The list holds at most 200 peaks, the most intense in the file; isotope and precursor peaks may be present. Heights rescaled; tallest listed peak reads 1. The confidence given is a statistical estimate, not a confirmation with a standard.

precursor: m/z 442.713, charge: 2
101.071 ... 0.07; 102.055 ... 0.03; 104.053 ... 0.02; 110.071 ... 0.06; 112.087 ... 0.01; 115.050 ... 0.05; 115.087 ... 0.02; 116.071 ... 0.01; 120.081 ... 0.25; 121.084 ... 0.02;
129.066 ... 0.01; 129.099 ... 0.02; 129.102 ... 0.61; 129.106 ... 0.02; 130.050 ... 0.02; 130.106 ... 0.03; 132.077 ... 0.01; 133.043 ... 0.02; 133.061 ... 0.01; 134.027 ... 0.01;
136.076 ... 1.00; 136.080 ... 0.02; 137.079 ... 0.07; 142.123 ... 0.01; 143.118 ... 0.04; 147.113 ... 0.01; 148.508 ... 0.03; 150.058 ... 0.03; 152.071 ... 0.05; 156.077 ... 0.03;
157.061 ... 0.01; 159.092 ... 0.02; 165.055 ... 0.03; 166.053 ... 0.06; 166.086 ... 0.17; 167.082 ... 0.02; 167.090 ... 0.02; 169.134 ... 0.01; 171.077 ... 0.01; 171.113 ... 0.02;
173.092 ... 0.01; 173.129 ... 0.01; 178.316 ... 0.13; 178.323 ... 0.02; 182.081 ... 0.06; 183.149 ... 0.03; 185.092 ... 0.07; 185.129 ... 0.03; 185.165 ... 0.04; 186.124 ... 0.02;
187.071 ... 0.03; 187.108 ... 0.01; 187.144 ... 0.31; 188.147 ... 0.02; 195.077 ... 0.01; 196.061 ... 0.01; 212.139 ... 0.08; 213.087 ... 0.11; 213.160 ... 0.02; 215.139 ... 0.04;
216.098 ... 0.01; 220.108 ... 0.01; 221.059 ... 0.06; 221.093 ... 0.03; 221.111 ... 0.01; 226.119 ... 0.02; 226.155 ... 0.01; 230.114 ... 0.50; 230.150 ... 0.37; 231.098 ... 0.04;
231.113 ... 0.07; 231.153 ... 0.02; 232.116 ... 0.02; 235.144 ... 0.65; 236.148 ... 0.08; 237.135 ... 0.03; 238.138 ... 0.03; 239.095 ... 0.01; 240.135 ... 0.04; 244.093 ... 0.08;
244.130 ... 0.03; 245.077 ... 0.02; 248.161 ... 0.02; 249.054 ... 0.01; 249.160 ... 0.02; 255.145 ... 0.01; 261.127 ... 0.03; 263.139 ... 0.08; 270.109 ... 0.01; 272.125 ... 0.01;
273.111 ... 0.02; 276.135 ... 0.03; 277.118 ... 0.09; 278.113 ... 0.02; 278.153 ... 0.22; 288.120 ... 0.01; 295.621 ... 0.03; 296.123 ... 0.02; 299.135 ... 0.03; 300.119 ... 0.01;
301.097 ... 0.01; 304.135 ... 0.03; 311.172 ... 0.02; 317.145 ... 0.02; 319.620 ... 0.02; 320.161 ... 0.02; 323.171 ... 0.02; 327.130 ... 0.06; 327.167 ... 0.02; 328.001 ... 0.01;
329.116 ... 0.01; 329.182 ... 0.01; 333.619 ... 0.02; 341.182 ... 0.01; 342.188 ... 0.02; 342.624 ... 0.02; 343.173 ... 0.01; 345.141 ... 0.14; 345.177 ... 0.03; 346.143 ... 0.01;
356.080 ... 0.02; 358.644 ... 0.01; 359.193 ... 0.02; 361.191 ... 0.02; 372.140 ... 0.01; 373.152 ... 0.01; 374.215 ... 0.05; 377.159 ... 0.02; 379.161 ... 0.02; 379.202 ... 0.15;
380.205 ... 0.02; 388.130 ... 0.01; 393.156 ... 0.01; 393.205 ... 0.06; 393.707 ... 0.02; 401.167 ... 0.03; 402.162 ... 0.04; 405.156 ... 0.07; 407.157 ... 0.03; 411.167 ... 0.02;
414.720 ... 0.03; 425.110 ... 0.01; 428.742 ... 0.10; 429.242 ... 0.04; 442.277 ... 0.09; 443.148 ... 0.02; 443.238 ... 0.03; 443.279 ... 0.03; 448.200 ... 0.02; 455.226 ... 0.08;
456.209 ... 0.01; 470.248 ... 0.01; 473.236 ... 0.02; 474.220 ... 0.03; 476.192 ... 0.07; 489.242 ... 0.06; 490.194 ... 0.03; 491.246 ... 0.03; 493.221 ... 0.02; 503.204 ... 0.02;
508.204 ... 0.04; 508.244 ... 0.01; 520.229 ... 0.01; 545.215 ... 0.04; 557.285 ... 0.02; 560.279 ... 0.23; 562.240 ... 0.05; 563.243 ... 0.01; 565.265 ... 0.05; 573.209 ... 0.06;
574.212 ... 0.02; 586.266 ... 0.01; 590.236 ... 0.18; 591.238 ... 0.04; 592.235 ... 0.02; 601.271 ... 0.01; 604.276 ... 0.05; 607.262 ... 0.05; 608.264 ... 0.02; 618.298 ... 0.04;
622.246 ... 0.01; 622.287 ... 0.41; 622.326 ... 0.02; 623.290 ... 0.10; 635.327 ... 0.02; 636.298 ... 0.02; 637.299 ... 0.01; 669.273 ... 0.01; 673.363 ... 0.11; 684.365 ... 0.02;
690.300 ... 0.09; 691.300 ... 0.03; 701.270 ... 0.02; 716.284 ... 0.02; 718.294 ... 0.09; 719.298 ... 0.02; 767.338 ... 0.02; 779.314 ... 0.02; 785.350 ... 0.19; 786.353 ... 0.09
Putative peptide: VYGGETKM (near certain, 99%)
Modified residues: none; Chemical formula: C38H61N9O13S; Calculated monoisotopic mass: 883.4110 Da; Intensity explained: 33%; Bonds covered: 7 of 7; Source protein: Immunoglobulin J chain (JCHAIN, P01591); Protein's organism: Homo sapiens; Precursor neutral mass: 883.411 Da; Order not shown by the fragments: none
Fragment ions:
| m/z | ion |
|---|---|
| 150.058 | y1 |
| 278.153 | y2 |
| 379.202 | y3 |
| 508.244 | y4 |
| 565.265 | y5 |
| 622.287 | y6 |
| 785.350 | y7 |
| 263.139 | b2 |
| 320.161 | b3 |
| 261.127 | y2-NH3 |
| 361.191 | y3-H2O |
| 604.276 | y6-H2O |
| 767.338 | y7-H2O |
| 235.144 | a2 |
| 244.093 | internal-GGE |
| 270.109 | internal-GET-H2O |
| 278.113 | internal-YGG |
| 288.120 | internal-GET |
| 341.182 | internal-ETK-H2O |
| 345.141 | internal-GGET |
| 359.193 | internal-ETK |
| 407.157 | internal-YGGE |
| 102.055 | E immonium |
| 104.053 | M immonium |
| 136.076 | Y immonium |
| 137.079 | Y immonium isotope |
| 236.148 | a2 isotope |
| 346.143 | internal-GGET isotope |
| 380.205 | y3 isotope |
| 623.290 | y6 isotope |
| 786.353 | y7 isotope |

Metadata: Sample source (organism): Homo sapiens. Sample details: method: Orbitrap Fusion Lumos, chymotrypsin digest, EThcD. Protein digestion was performed with chymotrypsin. Note that fragmentation was by HCD.